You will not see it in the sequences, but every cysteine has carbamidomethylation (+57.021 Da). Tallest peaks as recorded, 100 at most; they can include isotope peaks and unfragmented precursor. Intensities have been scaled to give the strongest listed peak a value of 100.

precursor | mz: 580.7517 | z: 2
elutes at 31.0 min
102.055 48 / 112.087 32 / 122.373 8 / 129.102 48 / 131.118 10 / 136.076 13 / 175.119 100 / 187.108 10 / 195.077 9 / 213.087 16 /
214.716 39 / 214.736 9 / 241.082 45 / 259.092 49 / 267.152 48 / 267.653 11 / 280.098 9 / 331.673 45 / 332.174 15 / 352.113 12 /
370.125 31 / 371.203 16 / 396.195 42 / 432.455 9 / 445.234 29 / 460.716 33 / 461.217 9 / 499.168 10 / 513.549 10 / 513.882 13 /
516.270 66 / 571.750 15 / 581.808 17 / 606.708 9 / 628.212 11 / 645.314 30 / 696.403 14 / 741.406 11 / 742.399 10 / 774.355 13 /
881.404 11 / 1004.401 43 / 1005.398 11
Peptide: [Gln->pyro-Glu]-QEEEEAMRR
Match probability: 98%
Modifications: cyclisation to pyroglutamate on the N-terminus | Error: -3.4 ppm | Intensity explained: 68% | Bond coverage: 5 of 8 | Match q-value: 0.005 | Species: Mus musculus | Measured neutral mass: 1159.489 Da
Fragment ions:
imm(E): 102.055
imm(R-NH3): 112.087
y1: 175.119
a2: 213.087
b2: 241.082
internal EE: 259.092
y4++: 267.152
y4++ 13C: 267.653
y5++: 331.673
y5++ 13C: 332.174
b3-H2O: 352.113
b3: 370.125
y6++: 396.195
y3-NH3: 445.234
y7++: 460.716
y7++ 13C: 461.217
b4: 499.168
y4-NH3: 516.270
precursor-H2O++: 571.750
b5: 628.212
y5-NH3: 645.314
y6-NH3: 774.355

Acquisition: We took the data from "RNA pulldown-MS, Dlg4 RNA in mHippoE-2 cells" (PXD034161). The biological source of the sample is Mus musculus. Conditions of this sample: strain: mHippoE-2; material: hippocampal cell line lysate; extract: RNA pulldown, streptavidin-agarose, biotin elution. The protease used was trypsin. These spectra were measured on Q Exactive HF.